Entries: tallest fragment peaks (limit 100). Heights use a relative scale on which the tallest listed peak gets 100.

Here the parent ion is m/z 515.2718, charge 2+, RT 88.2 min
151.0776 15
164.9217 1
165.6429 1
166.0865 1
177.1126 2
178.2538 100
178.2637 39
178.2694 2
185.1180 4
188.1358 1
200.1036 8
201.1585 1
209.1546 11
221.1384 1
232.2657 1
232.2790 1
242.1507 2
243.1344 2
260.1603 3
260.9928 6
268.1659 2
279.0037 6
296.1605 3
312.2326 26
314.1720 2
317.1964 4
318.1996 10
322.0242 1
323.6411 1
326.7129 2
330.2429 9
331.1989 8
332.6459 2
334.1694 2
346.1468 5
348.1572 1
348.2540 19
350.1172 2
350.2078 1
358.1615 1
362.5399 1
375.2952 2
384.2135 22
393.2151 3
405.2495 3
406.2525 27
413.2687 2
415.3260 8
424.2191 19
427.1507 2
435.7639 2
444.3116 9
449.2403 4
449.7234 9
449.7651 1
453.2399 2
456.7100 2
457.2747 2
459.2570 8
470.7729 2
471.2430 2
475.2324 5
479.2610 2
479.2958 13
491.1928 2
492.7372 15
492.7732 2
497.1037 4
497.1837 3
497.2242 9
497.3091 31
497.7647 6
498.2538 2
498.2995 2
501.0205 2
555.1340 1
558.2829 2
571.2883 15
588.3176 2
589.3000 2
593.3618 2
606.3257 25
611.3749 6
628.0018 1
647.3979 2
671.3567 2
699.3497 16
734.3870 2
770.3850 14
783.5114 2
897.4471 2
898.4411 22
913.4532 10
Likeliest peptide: (pyro)-QLAQFQAQL, probability 0.99
Modified residues: cyclisation to pyroglutamate on the N-terminus | Chemical formula: C47H72N12O14 | Bond coverage: 6 of 8 | From protein: TSC22 domain family protein 1 (TSC22D1, Q15714) | Residues: 1035-1043 | Species: Homo sapiens | Order not fixed by the main ion series: Q1-A3
Interpreted peaks: 242.1507 [y2-H2O], 243.1344 [y2-NH3], 260.1603 [y2], 268.1659 [a3], 296.1605 [b3], 314.1720 [y3-NH3], 331.1989 [y3], 424.2191 [b4], 459.2570 [y4], 475.2324 [internal AQFQ], 571.2883 [b5], 589.3000 [y5-NH3], 606.3257 [y5], 671.3567 [a6], 699.3497 [b6], 734.3870 [y6], 770.3850 [b7], 898.4411 [b8]

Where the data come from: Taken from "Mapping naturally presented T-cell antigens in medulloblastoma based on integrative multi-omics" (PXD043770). This sample is of Homo sapiens origin. Recorded for this sample: material: brain tumor tissue; clinical group: medulloblastoma; extract: HLA class I immunoprecipitation (W6/32). Digestion: none; peptides measured without protease treatment. The instrument in this experiment was Orbitrap Fusion Lumos; ions were fragmented by CID.